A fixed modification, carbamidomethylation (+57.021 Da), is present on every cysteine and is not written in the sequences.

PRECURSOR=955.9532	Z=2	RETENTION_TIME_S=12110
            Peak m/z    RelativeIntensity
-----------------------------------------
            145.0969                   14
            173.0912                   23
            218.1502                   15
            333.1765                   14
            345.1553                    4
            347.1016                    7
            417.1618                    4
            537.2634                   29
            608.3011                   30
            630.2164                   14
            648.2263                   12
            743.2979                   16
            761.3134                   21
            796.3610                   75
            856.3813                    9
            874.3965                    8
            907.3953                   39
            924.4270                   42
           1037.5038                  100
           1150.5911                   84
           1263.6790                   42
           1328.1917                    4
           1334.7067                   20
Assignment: TAEDCALLLQGMAGFDAK
Certainty: 99%
Mods: only the fixed ones | Monoisotopic mass: 1909.8914 Da | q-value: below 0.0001 | Taxon: Pseudomonas putida | Neutral mass: 1909.892 Da | Order taken from the database: T1-A2, E3-D4, G11-M12, G14-F15, A17-K18
Ion assignments:
- 1037.5038: y10
- 1150.5911: y11
- 796.3610: y8
- 1263.6790: y12
- 924.4270: y9
- 907.3953: y9-NH3
- 608.3011: y6
- 537.2634: y5
- 173.0912: b2
- 761.3134: b7
- 1334.7067: y13
- 743.2979: b7-H2O
- 218.1502: y2
- 145.0969: a2
- 333.1765: y3
- 630.2164: b6-H2O
- 648.2263: b6
- 856.3813: b8-H2O
- 874.3965: b8
- 347.1016: internal DCA
- 417.1618: b4

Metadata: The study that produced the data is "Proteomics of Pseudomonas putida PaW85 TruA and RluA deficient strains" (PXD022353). Taxon: Pseudomonas putida KT2440. Sample conditions: strain: PaW85 (KT2440 isogenic); material: whole cells; genotype: wild type; medium: M9 glucose + casamino acids; time: mid-log phase. Digested with trypsin. Spectrometer: LTQ Orbitrap XL.